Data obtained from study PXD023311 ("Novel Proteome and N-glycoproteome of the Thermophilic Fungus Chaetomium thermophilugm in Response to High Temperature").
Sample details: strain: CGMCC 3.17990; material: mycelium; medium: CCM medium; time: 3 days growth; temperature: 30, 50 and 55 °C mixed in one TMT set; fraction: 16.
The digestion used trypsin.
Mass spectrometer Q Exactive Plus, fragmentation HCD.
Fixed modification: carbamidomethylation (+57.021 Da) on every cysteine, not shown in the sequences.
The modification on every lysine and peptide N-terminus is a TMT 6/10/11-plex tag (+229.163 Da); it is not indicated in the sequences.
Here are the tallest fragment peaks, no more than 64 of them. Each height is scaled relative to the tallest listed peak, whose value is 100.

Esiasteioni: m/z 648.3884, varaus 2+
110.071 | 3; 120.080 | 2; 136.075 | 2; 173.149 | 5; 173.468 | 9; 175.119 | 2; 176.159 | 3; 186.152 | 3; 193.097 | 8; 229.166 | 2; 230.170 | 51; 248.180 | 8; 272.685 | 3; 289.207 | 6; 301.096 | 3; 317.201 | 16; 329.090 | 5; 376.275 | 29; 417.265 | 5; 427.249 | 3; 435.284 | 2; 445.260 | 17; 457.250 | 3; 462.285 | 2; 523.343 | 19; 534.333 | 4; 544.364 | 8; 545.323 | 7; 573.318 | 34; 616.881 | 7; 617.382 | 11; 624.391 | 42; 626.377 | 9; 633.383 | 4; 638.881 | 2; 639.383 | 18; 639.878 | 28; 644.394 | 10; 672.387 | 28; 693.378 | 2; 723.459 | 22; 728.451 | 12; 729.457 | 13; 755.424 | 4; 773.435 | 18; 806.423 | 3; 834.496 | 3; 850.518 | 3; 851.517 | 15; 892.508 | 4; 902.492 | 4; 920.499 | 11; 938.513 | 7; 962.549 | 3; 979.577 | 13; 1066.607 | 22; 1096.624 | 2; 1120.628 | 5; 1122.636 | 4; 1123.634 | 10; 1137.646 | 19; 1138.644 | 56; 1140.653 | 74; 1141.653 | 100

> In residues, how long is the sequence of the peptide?
Length: 7 residues.

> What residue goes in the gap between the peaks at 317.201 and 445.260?
They sit 128.059 apart, and that matches glutamine (Q) (residue mass 128.059).

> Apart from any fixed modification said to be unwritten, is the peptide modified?
No, nothing to report.

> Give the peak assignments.
y1+ at 376.275 | y2+ at 523.343 | y3+ at 624.391 | y4+ at 723.459 | y5+ at 851.517 | y6+ at 979.577 | b1+ at 317.201 | b2+ at 445.260 | b3+ at 573.318 | b4+ at 672.387 | b5+ at 773.435 | b6+ at 920.499 | y5-NH3+ at 834.496 | y6-NH3+ at 962.549 | b2-H2O+ at 427.249 | b5-H2O+ at 755.424 | b6-H2O+ at 902.492 | a1+ at 289.207 | a2+ at 417.265 | a3+ at 545.323 | a4+ at 644.394 | a6+ at 892.508 | precursor-H2O++ at 639.383 | precursor-NH3++ at 639.878 | imm. F at 120.080 | tag ion at 230.170

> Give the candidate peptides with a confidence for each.
SQQVTFK
ID confidence: 0.99

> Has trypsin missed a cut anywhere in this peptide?
Count: 0.